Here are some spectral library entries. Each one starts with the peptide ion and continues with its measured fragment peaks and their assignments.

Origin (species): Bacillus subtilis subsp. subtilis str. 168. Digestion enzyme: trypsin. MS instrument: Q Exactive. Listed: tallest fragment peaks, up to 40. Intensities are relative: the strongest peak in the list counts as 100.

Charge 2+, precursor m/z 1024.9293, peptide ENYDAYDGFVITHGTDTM
1456.6573 / 14 [y13], 1453.7101 / 36, 1357.6959 / 16, 1294.5778 / 21, 1293.5901 / 25 [y12], 1178.5465 / 28 [y11]
1066.5763 / 19, 974.4492 / 13 [y9], 875.3891 / 19 [y8], 762.3068 / 33 [y7], 709.3992 / 12, 661.2587 / 40 [y6]
575.2078 / 18 [b5-H2O], 512.2036 / 11, 504.1728 / 38 [b4-H2O], 497.2596 / 12, 458.1710 / 12, 441.1394 / 16
427.2543 / 12, 413.2776 / 37, 407.1565 / 12 [b3], 395.2654 / 21, 389.1479 / 25 [b3-H2O], 350.1352 / 26 [YDA internal]
328.1862 / 30, 312.2283 / 19, 296.1964 / 22, 279.0972 / 33 [YD internal], 278.1133 / 16 [NY internal], 271.1400 / 15
244.1354 / 18, 244.0933 / 57 [b2], 229.1190 / 17, 226.0817 / 40 [b2-H2O], 213.1599 / 35 [VI internal], 199.1441 / 61
185.1645 / 22 [VI-CO internal], 171.1496 / 49, 136.0759 / 100 [imm Y], 120.0809 / 21 [imm F]
Assignment confidence: 0.99

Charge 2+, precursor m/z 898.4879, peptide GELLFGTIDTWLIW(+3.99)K
1383.7305 / 29 [y11], 1365.7112 / 5 [y11-H2O], 1236.6639 / 32 [y10], 1179.6334 / 6 [y9], 1078.5920 / 7 [y8], 965.5091 / 11 [y7]
916.4570 / 6, 850.4818 / 8 [y6], 769.3894 / 7, 629.3273 / 6, 563.3555 / 7 [y4], 516.2397 / 6
450.2706 / 11 [y3], 447.2226 / 8, 413.2426 / 11 [b4], 402.2042 / 10, 401.2171 / 6 [TWL internal], 385.2450 / 8 [a4]
337.1879 / 18 [y2], 334.1379 / 9, 320.1608 / 10 [y2-NH3], 300.1552 / 100 [b3], 272.1602 / 15 [a3], 270.1457 / 7
261.1603 / 5 [LF internal], 255.1344 / 6, 243.1322 / 4 [EL internal], 233.1638 / 7 [LF-CO internal], 227.1756 / 11 [LL internal], 209.7788 / 8
201.1240 / 5, 199.1807 / 12 [LL-CO internal], 187.0716 / 48 [b2], 173.1288 / 4, 159.0767 / 11 [a2], 147.1131 / 9 [y1]
136.0758 / 6, 130.0865 / 6 [y1-NH3], 129.1025 / 7 [y1-H2O], 120.0812 / 17 [imm F]
Assignment confidence: 0.90

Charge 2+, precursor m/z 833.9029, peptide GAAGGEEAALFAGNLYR
1481.6907 / 12, 1467.7325 / 5 [y14], 1352.6355 / 7, 1236.7379 / 12, 1235.7542 / 7, 1224.6531 / 7 [y11]
1203.5861 / 100, 1137.6687 / 7, 1107.5366 / 7, 1095.6000 / 10 [y10], 1023.5681 / 33, 1016.5160 / 8
1016.5022 / 28, 953.5187 / 33 [y8], 952.5048 / 5, 840.4449 / 22 [y7], 758.3795 / 6, 693.3767 / 15 [y6]
622.3304 / 12 [y5], 573.3205 / 8, 510.2609 / 7, 443.1921 / 5 [b6], 298.1412 / 7, 279.1179 / 12
251.1243 / 11, 224.0421 / 10, 209.9232 / 37, 201.0891 / 5, 192.0704 / 8, 187.1458 / 6
185.1290 / 7, 183.1142 / 21, 175.1208 / 12 [y1], 173.1299 / 12, 159.0928 / 42, 155.0824 / 10
136.0774 / 18 [imm Y], 130.0661 / 13, 120.0819 / 7 [imm F], 101.0722 / 10 [a2]
Assignment confidence: 0.90